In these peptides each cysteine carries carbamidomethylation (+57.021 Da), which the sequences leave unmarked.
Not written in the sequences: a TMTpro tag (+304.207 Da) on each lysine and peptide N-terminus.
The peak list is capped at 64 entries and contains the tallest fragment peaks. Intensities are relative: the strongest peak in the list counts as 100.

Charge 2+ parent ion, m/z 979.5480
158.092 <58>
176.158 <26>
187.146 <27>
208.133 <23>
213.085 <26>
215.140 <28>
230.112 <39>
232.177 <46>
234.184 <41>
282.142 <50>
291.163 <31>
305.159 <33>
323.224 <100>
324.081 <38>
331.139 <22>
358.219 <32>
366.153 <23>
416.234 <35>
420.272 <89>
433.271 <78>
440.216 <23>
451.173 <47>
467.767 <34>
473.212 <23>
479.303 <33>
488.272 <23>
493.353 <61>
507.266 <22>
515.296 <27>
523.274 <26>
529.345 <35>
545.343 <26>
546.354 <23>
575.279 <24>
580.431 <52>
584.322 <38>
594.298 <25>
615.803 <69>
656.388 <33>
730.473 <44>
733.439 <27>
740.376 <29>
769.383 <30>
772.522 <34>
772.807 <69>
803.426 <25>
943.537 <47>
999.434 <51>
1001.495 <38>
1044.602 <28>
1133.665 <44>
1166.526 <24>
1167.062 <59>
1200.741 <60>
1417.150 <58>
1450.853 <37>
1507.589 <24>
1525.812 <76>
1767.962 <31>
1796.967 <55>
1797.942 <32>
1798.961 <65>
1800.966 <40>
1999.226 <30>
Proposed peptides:
1) QLIAQVMLYSQGFR [good, 90%]
Modified residues: only the fixed ones | Formula: C83[13C]7H145N21[15N]2O23S | Theoretical neutral mass: 1957.0780 Da | Precursor error: +1.8 ppm | Bond coverage: 6 of 13 | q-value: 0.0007 | Protein match: Cytoplasmic dynein 1 heavy chain 1 (DYNC1H1, Q14204) | Protein positions: 2047-2060 | Protein's organism: Homo sapiens | Measured neutral mass: 1957.081 Da
Fragment matches:
m/z 158.092: y1-NH3
m/z 305.159: y2-NH3
m/z 433.271: b1
m/z 507.266: y4
m/z 546.354: b2
m/z 594.298: y5
m/z 730.473: b4
m/z 1001.495: y8
m/z 1525.812: y13

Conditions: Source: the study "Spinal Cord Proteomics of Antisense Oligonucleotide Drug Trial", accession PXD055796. The biological source of the sample is Homo sapiens. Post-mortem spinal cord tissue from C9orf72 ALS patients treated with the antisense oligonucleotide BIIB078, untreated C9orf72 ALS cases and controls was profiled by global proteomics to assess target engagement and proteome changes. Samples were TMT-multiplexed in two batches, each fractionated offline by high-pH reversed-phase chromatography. Experimental condition: run type: fraction series; material: spinal cord tissue; extract: high-pH reversed-phase peptide fraction; fraction: 54. Proteins were digested with trypsin. Acquired on Orbitrap Astral with HCD.